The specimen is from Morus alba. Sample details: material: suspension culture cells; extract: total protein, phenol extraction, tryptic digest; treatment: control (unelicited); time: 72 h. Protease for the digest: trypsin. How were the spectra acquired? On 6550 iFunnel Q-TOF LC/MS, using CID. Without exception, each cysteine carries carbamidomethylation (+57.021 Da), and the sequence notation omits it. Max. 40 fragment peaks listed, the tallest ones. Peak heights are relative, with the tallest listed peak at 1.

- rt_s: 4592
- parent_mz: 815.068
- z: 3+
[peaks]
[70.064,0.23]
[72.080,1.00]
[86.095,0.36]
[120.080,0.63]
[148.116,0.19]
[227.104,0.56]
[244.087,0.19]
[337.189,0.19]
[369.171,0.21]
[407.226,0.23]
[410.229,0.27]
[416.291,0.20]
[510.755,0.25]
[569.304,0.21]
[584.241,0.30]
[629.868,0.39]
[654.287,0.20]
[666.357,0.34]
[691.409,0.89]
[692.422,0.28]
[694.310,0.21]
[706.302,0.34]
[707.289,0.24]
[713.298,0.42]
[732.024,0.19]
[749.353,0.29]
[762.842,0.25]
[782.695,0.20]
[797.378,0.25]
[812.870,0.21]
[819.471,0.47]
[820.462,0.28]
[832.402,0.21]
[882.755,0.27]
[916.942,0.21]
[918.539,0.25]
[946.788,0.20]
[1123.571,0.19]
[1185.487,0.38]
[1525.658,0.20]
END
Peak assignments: 70.06: immonium P, 72.08: immonium V, 86.10: immonium L/I, 120.08: immonium F, 227.10: internal-PE, 691.41: y7, 706.30: b13^2, 762.84: b14^2, 797.38: b7, 819.47: y8, 918.54: y9
ID: VVGLHMCGEDSPEIVQGFAVAVK with an M+1 precursor
Match confidence: favoured, 65%
Also possible: other (outside chance, 35%)